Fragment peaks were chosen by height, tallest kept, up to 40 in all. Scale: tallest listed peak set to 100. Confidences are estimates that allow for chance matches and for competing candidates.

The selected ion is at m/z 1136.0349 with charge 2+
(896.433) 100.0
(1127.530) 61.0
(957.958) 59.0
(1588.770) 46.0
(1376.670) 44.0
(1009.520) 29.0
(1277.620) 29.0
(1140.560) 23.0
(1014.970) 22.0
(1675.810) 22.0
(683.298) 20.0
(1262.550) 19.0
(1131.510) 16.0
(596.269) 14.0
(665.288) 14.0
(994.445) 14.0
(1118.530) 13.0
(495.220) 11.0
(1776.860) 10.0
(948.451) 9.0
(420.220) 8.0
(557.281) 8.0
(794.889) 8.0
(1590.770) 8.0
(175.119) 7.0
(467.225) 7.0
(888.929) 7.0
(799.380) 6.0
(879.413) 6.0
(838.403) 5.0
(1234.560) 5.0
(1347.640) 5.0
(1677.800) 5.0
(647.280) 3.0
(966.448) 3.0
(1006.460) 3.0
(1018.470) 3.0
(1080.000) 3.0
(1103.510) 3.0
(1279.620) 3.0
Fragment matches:
m/z 175.119: y1
m/z 420.220: y4
m/z 557.281: y5
m/z 799.380: y9
m/z 896.433: y10
m/z 1009.520: y11
m/z 1140.560: y12
m/z 1277.620: y13
m/z 1588.770: y16
m/z 794.889: y16++
m/z 1675.810: y17
m/z 838.403: y17++
m/z 1776.860: y18
m/z 888.929: y18++
m/z 1014.970: y20++
m/z 495.220: b4
m/z 596.269: b5
m/z 683.298: b6
m/z 994.445: b9
m/z 1131.510: b10
m/z 1262.550: b11
m/z 879.413: y10-NH3
m/z 948.451: y19-H2O++
m/z 1006.460: y20-NH3++
m/z 665.288: b6-H2O
m/z 467.225: a4
m/z 1103.510: a10
m/z 1234.560: a11
m/z 1127.530: parent-NH3++
Sequence: LEN(deam)HTSPDVHMLPGGGAHGSTR
Est. probability: 90%
Modified residues: deamidation on N3; Molecular formula: C94H147N31O33S; Calculated monoisotopic mass: 2270.0498 Da; Mass error: +2.4 ppm; Cleavages seen: 12 of 21; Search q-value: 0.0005; Protein match: Potassium voltage-gated channel subfamily B member 1 (Kcnb1, Q03717); Location: 832-853

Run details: The sample comes from Mus musculus. Protease for the digest: trypsin. The mass spectrometer was Q Exactive.